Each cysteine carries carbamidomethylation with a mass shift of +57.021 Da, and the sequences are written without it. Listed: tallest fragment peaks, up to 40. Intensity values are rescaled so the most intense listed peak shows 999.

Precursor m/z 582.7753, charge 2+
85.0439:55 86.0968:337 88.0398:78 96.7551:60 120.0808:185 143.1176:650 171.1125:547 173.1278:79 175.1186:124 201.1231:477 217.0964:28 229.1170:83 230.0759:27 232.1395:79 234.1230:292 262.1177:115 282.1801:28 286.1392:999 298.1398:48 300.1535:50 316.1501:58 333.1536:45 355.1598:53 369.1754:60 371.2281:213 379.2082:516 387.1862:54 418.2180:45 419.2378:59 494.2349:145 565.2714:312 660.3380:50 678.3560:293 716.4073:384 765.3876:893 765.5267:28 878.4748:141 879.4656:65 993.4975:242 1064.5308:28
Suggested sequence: DNQFLEWGR
How sure: 0.90
Molecular formula: C52H73N15O16
Share of listed intensity explained: 12%
Bonds covered: 5 of 8
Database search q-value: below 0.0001
Stretches of unproven order: D1-N2, Q3-F4, L5-E6
Peaks accounted for:
85.0439 55 ?
86.0968 337 imm(L/I)
88.0398 78 a1
96.7551 60 ?
120.0808 185 imm(F)
143.1176 650 ?
171.1125 547 ?
173.1278 79 ?
175.1186 124 y1
201.1231 477 ?
217.0964 28 ?
229.1170 83 ?
230.0759 27 b2
232.1395 79 y2
234.1230 292 ?
262.1177 115 ?
282.1801 28 ?
286.1392 999 ?
298.1398 48 ?
300.1535 50 ?
316.1501 58 ?
333.1536 45 ?
355.1598 53 ?
369.1754 60 ?
371.2281 213 ?
379.2082 516 ?
387.1862 54 ?
418.2180 45 y3
419.2378 59 ?
494.2349 145 ?
565.2714 312 ?
660.3380 50 y5
678.3560 293 ?
716.4073 384 ?
765.3876 893 ?
765.5267 28 ?
878.4748 141 ?
879.4656 65 ?
993.4975 242 ?
1064.5308 28 ?
Further peaks fit a co-eluting peptide: VADISLADFGR (2+, m/z 582.31): 171.1125 (b2); 286.1392 (b3); 379.2082 (y3); 494.2349 (y4); 565.2714 (y5); 678.3560 (y6); 765.3876 (y7); 878.4748 (y8); 993.4975 (y9); 1064.5308 (y10)

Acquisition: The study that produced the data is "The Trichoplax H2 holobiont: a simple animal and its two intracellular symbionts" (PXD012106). This one is from Trichoplax sp. H2. Sample conditions: material: whole animals. Enzymatic digestion was performed using trypsin. MS instrument: Q Exactive | fragmentation: HCD.